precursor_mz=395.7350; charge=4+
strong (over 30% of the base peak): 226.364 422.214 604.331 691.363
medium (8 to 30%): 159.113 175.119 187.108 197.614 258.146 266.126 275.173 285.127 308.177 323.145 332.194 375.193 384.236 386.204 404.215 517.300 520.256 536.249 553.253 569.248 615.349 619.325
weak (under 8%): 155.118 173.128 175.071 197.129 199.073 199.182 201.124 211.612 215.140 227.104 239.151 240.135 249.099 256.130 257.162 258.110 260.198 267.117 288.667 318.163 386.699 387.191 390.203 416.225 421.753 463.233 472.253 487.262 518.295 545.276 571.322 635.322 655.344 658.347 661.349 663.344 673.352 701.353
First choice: VRQPEKPKEDLLK
Confidence: 90%
PTMs: none | Elemental formula: C70H122N20O21 | Bonds covered: 4 of 12 | Taxon: Homo sapiens | Precursor neutral mass: 1578.911 Da
Peak annotations: 239.151 b2-NH3+, 260.198 y2+, 384.236 b3+, 421.753 y7++, 604.331 b10++

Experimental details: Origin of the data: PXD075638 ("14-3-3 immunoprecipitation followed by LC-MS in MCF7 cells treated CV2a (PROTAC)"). The specimen is from Homo sapiens. Protease: trypsin. The mass spectrometer used was Orbitrap Exploris 480, with HCD as the fragmentation method.